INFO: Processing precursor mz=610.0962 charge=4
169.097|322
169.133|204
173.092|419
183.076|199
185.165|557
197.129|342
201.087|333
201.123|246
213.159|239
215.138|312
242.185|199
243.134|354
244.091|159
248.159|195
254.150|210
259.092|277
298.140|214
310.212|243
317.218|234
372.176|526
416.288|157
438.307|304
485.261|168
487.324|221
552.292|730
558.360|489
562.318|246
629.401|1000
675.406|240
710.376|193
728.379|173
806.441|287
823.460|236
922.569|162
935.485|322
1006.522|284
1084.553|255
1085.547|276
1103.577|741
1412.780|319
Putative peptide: EAVIEEIIKPVLPAEMLK(cam)ETK (35%) / something else (65%)
Observed mass: 2436.356 Da
Fragment annotation: 1103.577 (y9); 552.292 (y9(2+)); 372.176 (int IEE); 173.092 (a2); 201.087 (b2); 935.485 (y7); 1412.780 (y12); 438.307 (int IKPV); 806.441 (y6); 1006.522 (y8); 562.318 (y4); 310.212 (int PVL); 675.406 (y5); 298.140 (int PAE); 183.076 (b2-H2O); 248.159 (y2); 485.261 (int IEEI)

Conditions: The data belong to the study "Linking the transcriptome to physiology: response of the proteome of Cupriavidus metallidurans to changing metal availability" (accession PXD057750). Sampled organism(s): Cupriavidus metallidurans CH34. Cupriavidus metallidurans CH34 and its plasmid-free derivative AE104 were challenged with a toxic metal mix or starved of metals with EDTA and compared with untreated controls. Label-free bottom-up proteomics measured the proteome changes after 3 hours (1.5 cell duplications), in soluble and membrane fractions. Recorded for this sample: medium: Tris-buffered mineral salt medium with sodium gluconate. Proteolytic enzyme: trypsin. Instrument used: Orbitrap Exploris 480. Fragmentation used: HCD.